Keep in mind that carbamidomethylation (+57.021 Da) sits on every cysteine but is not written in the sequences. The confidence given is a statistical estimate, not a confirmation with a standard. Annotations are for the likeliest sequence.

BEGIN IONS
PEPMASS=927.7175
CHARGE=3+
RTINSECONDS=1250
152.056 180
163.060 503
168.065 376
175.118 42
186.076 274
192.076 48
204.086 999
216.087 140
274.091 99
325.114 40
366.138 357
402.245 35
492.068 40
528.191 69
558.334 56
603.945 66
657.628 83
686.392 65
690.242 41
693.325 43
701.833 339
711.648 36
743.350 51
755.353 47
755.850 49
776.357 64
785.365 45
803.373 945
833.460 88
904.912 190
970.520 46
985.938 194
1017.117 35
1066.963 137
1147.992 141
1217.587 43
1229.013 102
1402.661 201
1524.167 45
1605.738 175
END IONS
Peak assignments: y_1 +R = 175.12 | y_3 +IN = 402.25 | y_5 +GV = 558.33 | y_6 +Q = 686.39 | y_7 +F = 833.46 | y_8 +H = 970.52 | y_10 +SC = 1217.59 | oxonium HexNAc-2H2O = 168.07 | oxonium HexNAc-H2O = 186.08 | oxonium HexNAc = 204.09 | oxonium HexHexNAc = 366.14 | oxonium Hex2HexNAc = 528.19 | Y3^3 = 657.63 | Y0^2 = 701.83 | Y4^3 = 711.65 | Y1^2 = 803.37 | Y2^2 = 904.91 | Y3^2 = 985.94 | Y4^2 = 1066.96 | Y5^2 = 1147.99 | Y0 = 1402.66 | Y1 = 1605.74
Sequence: NASCHFQGVINR plus an N-glycan near 1378 Da; its composition is open [0.90]
Neutral mass: 2780.131 Da

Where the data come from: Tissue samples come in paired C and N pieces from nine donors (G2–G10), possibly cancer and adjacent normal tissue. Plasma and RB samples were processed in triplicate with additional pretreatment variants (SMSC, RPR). The proteins underwent trypsin digestion. Fragmented using HCD.